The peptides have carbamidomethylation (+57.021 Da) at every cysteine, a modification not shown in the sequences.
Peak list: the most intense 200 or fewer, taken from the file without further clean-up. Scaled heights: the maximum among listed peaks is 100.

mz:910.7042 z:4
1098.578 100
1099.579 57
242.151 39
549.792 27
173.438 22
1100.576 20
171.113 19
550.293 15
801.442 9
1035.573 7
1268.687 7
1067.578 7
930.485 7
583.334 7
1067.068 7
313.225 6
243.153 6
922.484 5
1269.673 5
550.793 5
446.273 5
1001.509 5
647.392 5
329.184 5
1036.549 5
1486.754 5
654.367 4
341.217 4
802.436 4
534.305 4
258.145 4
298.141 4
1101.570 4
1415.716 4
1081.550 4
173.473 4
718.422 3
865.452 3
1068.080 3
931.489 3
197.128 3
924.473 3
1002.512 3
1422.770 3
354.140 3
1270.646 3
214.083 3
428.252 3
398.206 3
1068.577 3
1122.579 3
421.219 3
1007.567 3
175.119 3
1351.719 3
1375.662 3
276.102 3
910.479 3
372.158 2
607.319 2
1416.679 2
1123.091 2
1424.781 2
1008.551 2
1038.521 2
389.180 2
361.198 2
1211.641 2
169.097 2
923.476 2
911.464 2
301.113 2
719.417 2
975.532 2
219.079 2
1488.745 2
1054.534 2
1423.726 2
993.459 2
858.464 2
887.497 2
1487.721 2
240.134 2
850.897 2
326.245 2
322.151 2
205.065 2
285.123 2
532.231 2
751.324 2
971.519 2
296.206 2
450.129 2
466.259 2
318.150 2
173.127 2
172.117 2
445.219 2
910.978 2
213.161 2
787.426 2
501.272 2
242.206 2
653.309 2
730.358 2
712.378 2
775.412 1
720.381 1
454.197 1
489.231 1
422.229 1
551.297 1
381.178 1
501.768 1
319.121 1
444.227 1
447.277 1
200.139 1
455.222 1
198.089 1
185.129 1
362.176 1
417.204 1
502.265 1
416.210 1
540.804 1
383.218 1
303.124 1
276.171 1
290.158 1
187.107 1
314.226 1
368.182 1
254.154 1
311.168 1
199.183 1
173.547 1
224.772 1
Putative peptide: GIAVSSGSACSSDSLQPSHVLLAM[+15.9949]GIPAEFAHGTLR (prob. 0.90)
Modifications: oxidation on M24
Chemical formula: C155H251N45O52S2
Monoisotopic mass: 3638.7821 Da
Mass error: +1.5 ppm
Explained intensity: 71%
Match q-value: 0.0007
Protein match: Cysteine desulfurase (nifS, D5RE20)
Position in protein: 315-350
Taxon: Fusobacterium nucleatum
Precursor neutral mass: 3638.788 Da
Peak annotations: 1098.578 (y10), 1099.579 (y10 isotope), 242.151 (b3), 549.792 (y10++), 1100.576 (y10 2nd isotope), 171.113 (b2), 550.293 (y10++ isotope), 801.442 (y7), 1268.687 (y12), 1067.578 (y20++ isotope), 930.485 (y8), 583.334 (y5), 1067.068 (y20++), 313.225 (a4), 243.153 (b3 isotope), 550.793 (y10++ 2nd isotope), 446.273 (y4), 1001.509 (y9), 647.392 (internal PSHVLL), 329.184 (internal SLQ), 1486.754 (y14), 654.367 (y6), 341.217 (b4), 534.305 (internal PSHVL), 258.145 (internal AVS), 298.141 (internal PAE), 1101.570 (y10 3rd isotope), 1415.716 (y13), 1081.550 (y10-NH3), 1068.080 (y20++ 2nd isotope), 931.489 (y8 isotope), 1002.512 (y9 isotope), 428.252 (b5), 1068.577 (y20++ 3rd isotope), 1122.579 (y21-NH3++), 421.219 (internal PSHV), 175.119 (y1), 1351.719 (y13-CH4SO), 276.102 (internal AM[+15.9949]G), 1211.641 (y11), 169.097 (internal PA), 219.079 (internal AM[+15.9949]), 240.134 (internal AVS-H2O), 326.245 (internal VLL), 322.151 (internal PSH), 205.065 (internal M[+15.9949]G), 450.129 (internal CSSD), 318.150 (internal M[+15.9949]GI), 172.117 (b2 isotope), 213.161 (internal VL), 501.272 (y9++), 653.309 (internal PAEFAH), 712.378 (b9-H2O), 551.297 (y10++ 3rd isotope), 447.277 (y4 isotope), 185.129 (internal IA), 187.107 (internal VS), 314.226 (a4 isotope)

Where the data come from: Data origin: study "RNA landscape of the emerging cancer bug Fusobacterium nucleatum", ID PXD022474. The specimen is from Fusobacterium nucleatum subsp. nucleatum ATCC 23726. Experimental condition: strain: ATCC 23726. The sample was digested using trypsin. Mass spectrometer Orbitrap Fusion, fragmentation HCD.